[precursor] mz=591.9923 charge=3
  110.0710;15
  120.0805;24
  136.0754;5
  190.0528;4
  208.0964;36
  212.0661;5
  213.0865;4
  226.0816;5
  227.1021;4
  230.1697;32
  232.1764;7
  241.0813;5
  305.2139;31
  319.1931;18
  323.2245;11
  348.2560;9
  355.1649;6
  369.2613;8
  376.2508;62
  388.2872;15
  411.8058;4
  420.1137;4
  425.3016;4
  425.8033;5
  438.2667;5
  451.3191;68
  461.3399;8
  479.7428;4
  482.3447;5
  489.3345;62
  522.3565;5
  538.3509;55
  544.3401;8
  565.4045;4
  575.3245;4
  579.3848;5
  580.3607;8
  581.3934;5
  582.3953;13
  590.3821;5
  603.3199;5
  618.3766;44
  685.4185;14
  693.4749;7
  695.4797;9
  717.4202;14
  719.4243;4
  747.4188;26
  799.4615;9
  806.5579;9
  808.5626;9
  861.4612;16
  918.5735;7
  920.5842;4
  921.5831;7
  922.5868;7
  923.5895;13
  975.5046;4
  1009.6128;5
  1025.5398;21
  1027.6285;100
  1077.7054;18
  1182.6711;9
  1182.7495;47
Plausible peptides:
  (tmtpro)-AIEENNNFSK(tmtpro) | 0.75
  (tmtpro)-ALEENNNFSK(tmtpro) | 0.25
Measured neutral mass: 1772.955 Da
Fragment assignments under the best match: imm(F) at 120.0805; tag ion at 305.2139; a1 at 348.2560; b1 at 376.2508; y1 at 451.3191; a2 at 461.3399; b2 at 489.3345; y2 at 538.3509; a3 at 590.3821; b3 at 618.3766; y3 at 685.4185; a4 at 719.4243; b4 at 747.4188; y4 at 799.4615; b5 at 861.4612; b6 at 975.5046

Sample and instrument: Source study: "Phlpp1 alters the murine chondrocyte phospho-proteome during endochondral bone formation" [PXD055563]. Sample organism: Mus musculus. Recorded for this sample: material: chondrocytes; extract: total protein (unenriched); fraction: 11. The digestion used trypsin. The instrument in this experiment was Orbitrap Fusion Lumos.